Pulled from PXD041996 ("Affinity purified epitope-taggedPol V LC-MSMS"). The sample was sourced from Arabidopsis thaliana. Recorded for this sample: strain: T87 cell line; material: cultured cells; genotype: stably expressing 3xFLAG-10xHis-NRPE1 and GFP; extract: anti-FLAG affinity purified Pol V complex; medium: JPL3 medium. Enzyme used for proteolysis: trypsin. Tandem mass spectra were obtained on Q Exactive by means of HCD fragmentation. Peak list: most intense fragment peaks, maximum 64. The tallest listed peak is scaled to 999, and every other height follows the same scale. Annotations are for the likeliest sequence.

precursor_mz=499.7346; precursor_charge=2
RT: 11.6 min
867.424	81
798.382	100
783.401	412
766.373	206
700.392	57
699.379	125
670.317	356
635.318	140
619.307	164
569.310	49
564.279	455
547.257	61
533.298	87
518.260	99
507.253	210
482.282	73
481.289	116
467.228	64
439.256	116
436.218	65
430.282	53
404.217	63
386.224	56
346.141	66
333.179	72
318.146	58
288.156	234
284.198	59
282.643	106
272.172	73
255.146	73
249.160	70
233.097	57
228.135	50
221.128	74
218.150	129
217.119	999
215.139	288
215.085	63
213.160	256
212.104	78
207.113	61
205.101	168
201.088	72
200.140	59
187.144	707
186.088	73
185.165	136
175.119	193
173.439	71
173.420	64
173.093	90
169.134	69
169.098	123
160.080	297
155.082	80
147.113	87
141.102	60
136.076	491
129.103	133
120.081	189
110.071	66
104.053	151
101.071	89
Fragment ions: 147.113 is y1; 218.150 is y2; 333.179 is y3; 404.217 is y4; 518.260 is y5; 619.307 is y6; 766.373 is y7; 867.424 is y8; 233.097 is b2; 129.103 is y1-H2O; 200.140 is y2-H2O; 215.085 is b2-H2O; 205.101 is a2; 104.053 is imm. M; 120.081 is imm. F
Candidate sequences:
1. MTFTNADAK	99%
Theoretical neutral mass: 997.4539 Da
Error: +0.8 ppm
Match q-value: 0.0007
Order taken from the database: none